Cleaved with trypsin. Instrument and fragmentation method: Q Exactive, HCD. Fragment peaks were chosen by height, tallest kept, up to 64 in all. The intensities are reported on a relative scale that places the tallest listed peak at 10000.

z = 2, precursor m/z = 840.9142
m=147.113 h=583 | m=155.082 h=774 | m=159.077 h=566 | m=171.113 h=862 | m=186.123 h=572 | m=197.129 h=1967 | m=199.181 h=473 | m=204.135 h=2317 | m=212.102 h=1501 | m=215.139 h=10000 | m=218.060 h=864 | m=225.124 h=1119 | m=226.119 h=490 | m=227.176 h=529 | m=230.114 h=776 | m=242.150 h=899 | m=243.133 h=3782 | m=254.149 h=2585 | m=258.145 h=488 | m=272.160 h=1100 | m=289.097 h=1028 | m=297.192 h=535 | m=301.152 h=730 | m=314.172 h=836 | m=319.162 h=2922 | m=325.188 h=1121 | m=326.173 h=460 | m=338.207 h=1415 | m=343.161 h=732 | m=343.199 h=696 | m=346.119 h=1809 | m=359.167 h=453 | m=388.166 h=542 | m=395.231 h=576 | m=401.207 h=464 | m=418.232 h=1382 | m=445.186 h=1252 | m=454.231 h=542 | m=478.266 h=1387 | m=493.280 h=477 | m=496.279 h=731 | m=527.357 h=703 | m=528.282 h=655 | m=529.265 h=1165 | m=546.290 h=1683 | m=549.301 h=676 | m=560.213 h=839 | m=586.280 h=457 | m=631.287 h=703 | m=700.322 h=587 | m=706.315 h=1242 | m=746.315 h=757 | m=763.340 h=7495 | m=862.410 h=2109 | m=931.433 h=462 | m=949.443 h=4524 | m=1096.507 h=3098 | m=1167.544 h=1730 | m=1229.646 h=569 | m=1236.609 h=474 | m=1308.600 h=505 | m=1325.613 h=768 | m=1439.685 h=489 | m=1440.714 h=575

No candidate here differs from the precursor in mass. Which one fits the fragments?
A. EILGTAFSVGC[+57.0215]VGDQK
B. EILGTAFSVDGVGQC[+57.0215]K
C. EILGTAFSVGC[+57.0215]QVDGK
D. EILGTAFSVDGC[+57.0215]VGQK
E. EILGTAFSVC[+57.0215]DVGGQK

C, i.e. EILGTAFSVGC[+57.0215]QVDGK.

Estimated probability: 0.99
Identified fragments: y1 at 147.113, y2 at 204.135, y3 at 319.162, y4 at 418.232, y5 at 546.290, y6 at 706.315, y7 at 763.340, y8 at 862.410, y9 at 949.443, y10 at 1096.507, y11 at 1167.544, y13 at 1325.613, b2 at 243.133, y2-H2O at 186.123, y3-H2O at 301.152, y4-NH3 at 401.207, y5-H2O at 528.282, y5-NH3 at 529.265, y7-NH3 at 746.315, y9-H2O at 931.433, y13-NH3 at 1308.600, b2-H2O at 225.124, b3-H2O at 338.207, b4-H2O at 395.231, b5-H2O at 496.279, a2 at 215.139, internal GT at 159.077, internal LG at 171.113, internal IL-CO at 199.181, internal GTA-H2O at 212.102, internal GC[+57.0215] at 218.060, internal IL at 227.176, internal GTA at 230.114, internal LGT-H2O at 254.149, internal LGT at 272.160, internal C[+57.0215]Q at 289.097, internal QVD at 343.161, internal LGTA at 343.199, internal GC[+57.0215]Q at 346.119, internal C[+57.0215]QV at 388.166, internal VGC[+57.0215]Q at 445.186